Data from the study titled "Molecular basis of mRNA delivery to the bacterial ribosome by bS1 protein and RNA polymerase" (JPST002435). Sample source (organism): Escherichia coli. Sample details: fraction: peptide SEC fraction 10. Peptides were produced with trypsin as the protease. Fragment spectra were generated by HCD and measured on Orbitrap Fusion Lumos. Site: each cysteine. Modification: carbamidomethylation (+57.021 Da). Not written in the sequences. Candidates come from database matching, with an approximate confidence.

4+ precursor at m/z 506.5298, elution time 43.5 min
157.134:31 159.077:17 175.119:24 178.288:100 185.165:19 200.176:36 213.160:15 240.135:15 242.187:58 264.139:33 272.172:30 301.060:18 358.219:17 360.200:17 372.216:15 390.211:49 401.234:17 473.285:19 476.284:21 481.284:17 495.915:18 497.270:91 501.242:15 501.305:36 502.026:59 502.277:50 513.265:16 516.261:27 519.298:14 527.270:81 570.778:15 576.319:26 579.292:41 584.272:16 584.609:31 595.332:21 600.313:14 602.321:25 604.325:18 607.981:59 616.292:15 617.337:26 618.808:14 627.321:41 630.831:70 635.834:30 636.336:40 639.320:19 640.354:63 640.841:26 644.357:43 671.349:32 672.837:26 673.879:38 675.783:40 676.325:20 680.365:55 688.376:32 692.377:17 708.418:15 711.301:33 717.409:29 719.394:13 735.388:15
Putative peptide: RLMDKVENGNIILHTNR
Match probability: 0.99
Mods: none; Precursor mass error: +5.3 ppm; Share of listed intensity explained: 34%; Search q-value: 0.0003; Protein's organism: Escherichia coli; Neutral mass: 2022.090 Da
Annotated peaks: {"175.119": "y1", "264.139": "y4(2+)", "372.216": "b6(2+)", "390.211": "y3", "401.234": "b3", "502.026": "precursor-H2O(4+)", "502.277": "precursor-NH3(4+)", "513.265": "b9-H2O(2+)", "516.261": "b4", "519.298": "y9(2+)", "527.270": "y4", "570.778": "b10-NH3(2+)", "576.319": "y10(2+)", "579.292": "b10(2+)", "635.834": "b11(2+)", "636.336": "b11(2+) 13C", "640.354": "y5", "640.841": "y11(2+)", "644.357": "b5", "692.377": "b12(2+)"}